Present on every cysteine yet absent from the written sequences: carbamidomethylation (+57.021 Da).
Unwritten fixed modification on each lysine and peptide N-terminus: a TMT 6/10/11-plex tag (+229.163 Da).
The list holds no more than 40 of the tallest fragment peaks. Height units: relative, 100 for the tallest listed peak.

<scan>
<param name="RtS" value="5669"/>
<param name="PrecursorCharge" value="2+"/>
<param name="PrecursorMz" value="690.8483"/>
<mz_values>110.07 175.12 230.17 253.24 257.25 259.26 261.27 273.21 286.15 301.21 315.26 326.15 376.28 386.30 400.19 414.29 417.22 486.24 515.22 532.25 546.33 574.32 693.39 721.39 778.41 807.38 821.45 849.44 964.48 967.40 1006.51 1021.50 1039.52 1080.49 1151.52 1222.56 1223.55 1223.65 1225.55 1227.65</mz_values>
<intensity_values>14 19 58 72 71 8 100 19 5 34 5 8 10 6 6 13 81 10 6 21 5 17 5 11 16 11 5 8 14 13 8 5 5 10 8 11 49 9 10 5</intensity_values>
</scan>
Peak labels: y1 at 175.12; intact tag at 230.17; a1 at 273.21; y2-NH3 at 286.15; b1 at 301.21; a2 at 386.30; y4-NH3 at 400.19; b2 at 414.29; y4 at 417.22; y5-NH3 at 515.22; y5 at 532.25; a3 at 546.33; b3 at 574.32; a4 at 693.39; b4 at 721.39; b5 at 778.41; y8 at 807.38; a6 at 821.45; b6 at 849.44; b7 at 964.48; y9 at 967.40; b8 at 1021.50; y10 at 1080.49
Proposed peptides: {"AICFGAN[Deamidated]GGQR": "confident"}
Molecular formula: C55[13C]4H94N17[15N]O18S
Error: +0.1 ppm
Intensity explained: 49%
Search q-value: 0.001
Protein: Receptor-interacting serine/threonine-protein kinase 5 (MGAL_10B022199, A0A8B6D3Z5)
Protein positions: 175-185
Protein's organism: Mytilus galloprovincialis
Order taken from the database: G9-Q10

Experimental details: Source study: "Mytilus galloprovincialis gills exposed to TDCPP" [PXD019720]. The sample was taken from Mytilus galloprovincialis. Protease: trypsin. MS/MS acquired on LTQ Orbitrap Elite.